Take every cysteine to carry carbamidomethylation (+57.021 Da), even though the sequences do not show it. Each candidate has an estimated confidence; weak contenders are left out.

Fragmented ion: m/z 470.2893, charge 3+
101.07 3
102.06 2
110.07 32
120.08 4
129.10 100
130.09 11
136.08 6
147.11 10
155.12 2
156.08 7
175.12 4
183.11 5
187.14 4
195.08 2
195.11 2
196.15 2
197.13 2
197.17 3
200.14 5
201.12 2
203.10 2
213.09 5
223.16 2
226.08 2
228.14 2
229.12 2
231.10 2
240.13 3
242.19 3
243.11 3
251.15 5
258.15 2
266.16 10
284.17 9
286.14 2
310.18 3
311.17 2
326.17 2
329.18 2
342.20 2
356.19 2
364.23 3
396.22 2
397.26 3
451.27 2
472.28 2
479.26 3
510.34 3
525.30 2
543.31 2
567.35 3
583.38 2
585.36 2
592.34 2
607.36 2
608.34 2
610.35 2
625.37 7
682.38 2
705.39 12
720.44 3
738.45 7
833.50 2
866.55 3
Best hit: AKETLKIDILHK [99%]
Calculated mass: 1407.8449 Da; Intensity explained: 67%; Species: Homo sapiens
What each peak is:
  129.10 y1-H2O
  110.07 H immonium
  130.09 y1-NH3
  266.16 y2-H2O
  147.11 y1
  284.17 y2
  625.37 y5
  738.45 y6
  183.11 b2-NH3
  200.14 b2
  720.44 y6-H2O
  510.34 y4
  479.26 internal DILH
  397.26 y3
  866.55 y7
  364.23 internal ILH
  608.34 y5-NH3
  342.20 internal IDI
  607.36 y5-H2O
  311.17 b3-H2O
  102.06 E immonium
  543.31 b5
  329.18 b3
  525.30 b5-H2O
  472.28 internal KETL

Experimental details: The sample was taken from Homo sapiens. Conditions of this sample: strain: primary human umbilical vein endothelial cells (HUVEC); material: cells; extract: nuclear protein fraction; treatment: untreated control; method: Q Exactive, data-dependent label-free. The digest was prepared with trypsin. Fragmentation technique: HCD.